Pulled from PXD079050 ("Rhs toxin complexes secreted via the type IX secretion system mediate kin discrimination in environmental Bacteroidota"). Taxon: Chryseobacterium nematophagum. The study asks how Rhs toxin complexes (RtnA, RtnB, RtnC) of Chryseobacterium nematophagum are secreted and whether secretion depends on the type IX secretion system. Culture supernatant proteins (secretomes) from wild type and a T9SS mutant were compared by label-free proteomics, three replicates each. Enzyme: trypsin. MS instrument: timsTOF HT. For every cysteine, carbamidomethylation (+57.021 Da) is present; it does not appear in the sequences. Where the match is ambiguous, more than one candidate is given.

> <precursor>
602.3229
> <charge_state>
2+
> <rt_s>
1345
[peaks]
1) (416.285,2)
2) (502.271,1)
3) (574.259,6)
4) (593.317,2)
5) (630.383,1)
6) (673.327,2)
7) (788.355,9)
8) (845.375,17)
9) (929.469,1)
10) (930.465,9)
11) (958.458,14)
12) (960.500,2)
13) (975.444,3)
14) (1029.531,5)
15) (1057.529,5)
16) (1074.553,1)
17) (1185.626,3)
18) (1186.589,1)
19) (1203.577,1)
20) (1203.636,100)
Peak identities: 416.285: y4 | 630.383: y6 +VD | 960.500: y10 | 574.259: b6 | 673.327: b7 +V | 788.355: b8 +D | 845.375: b9 +G | 958.458: b10 +L | 1057.529: b11 +V | 930.465: a10 | 1029.531: a11 | 593.317: prec-H2O++ | 1203.636: prec
Assignment: SRASGDVDGLVK [99%]
Theoretical neutral mass: 1202.6255 Da | Error: +4.8 ppm | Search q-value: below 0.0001 | Source protein: Dihydrolipoyl dehydrogenase (lpdA, A0A3M7TIV1) | Organism: Chryseobacterium nematophagum | Residues the ladder does not order: S1-R2, A3-D6